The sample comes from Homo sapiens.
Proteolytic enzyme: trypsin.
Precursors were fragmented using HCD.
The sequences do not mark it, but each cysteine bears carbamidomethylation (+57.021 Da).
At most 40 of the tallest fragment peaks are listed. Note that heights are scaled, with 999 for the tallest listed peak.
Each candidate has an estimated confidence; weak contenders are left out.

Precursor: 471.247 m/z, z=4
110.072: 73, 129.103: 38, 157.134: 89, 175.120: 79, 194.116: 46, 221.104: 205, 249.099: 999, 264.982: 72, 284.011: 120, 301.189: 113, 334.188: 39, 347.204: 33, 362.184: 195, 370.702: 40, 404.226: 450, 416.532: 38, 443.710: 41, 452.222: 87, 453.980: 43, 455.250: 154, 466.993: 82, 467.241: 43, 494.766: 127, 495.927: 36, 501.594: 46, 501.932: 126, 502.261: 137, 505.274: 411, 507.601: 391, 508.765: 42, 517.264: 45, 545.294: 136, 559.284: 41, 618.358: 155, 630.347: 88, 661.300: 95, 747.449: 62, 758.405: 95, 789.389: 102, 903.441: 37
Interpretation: [Gln->pyro-Glu]-QHIPYREDKNLTGTAR (90%)
Modified residues: cyclisation to pyroglutamate on the N-terminus
Calculated monoisotopic mass: 1880.9493 Da
Share of listed intensity explained: 66%
Order not shown by the fragments: Q1-H2, P4-N10, T14-A15
Annotation:
110.072: 73 "immonium H", 129.103: 38 "none", 157.134: 89 "none", 175.120: 79 "y1", 194.116: 46 "none", 221.104: 205 "a2", 249.099: 999 "b2", 264.982: 72 "none", 284.011: 120 "none", 301.189: 113 "none", 334.188: 39 "a3", 347.204: 33 "y3", 362.184: 195 "b3", 370.702: 40 "none", 404.226: 450 "y4", 416.532: 38 "none", 443.710: 41 "none", 452.222: 87 "none", 453.980: 43 "none", 455.250: 154 "none", 466.993: 82 "p-17^4", 467.241: 43 "p-17^4 M+1", 494.766: 127 "none", 495.927: 36 "none", 501.594: 46 "none", 501.932: 126 "none", 502.261: 137 "none", 505.274: 411 "y5", 507.601: 391 "y13^3", 508.765: 42 "none", 517.264: 45 "none", 545.294: 136 "y14^3", 559.284: 41 "none", 618.358: 155 "y6", 630.347: 88 "none", 661.300: 95 "internal PYRED", 747.449: 62 "none", 758.405: 95 "none", 789.389: 102 "internal PYREDK", 903.441: 37 "none"